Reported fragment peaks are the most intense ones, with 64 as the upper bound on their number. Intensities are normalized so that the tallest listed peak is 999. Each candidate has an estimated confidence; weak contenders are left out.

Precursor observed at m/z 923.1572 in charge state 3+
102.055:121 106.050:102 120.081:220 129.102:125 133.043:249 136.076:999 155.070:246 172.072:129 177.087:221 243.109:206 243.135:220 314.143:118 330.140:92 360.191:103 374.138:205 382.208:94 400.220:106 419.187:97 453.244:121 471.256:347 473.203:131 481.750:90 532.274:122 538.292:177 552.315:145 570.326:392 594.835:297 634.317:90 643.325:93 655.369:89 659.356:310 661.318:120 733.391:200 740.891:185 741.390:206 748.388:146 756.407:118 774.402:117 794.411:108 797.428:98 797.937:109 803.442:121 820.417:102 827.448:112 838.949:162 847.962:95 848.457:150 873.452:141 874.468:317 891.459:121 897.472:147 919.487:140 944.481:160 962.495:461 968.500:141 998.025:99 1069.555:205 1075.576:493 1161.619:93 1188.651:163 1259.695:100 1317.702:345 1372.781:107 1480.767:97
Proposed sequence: VGATAAVYSAAILEYLTAEVLELAGNAS
Reliability: firm
Matched intensity: 53%
Cleavages seen: 17 of 27
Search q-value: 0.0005
Neutral mass: 2766.450 Da
Marked peaks: 102.055 -> imm. E | 106.050 -> y1 | 129.102 -> a2 | 136.076 -> imm. Y | 172.072 -> internal-GN | 177.087 -> y2 | 243.109 -> internal-AGN | 243.135 -> internal-LE | 314.143 -> internal-AGNA | 330.140 -> y4-18 | 382.208 -> b5-18 | 400.220 -> b5 | 419.187 -> y5 | 453.244 -> b6-18 | 471.256 -> b6 | 532.274 -> y6 | 552.315 -> b7-18 | 570.326 -> b7 | 661.318 -> y7 | 733.391 -> b8 | 774.402 -> y8 | 820.417 -> b9 | 891.459 -> b10 | 944.481 -> b11-18 | 962.495 -> b11 | 1075.576 -> b12 | 1188.651 -> b13 | 1317.702 -> b14 | 1480.767 -> b15

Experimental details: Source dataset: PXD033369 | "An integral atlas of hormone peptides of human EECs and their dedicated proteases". The biological source of the sample is Homo sapiens. Experimental condition: genotype: PCSK1 and PCSK2 double knockout. For digestion, trypsin was used. Analysis was carried out on Orbitrap Exploris 480.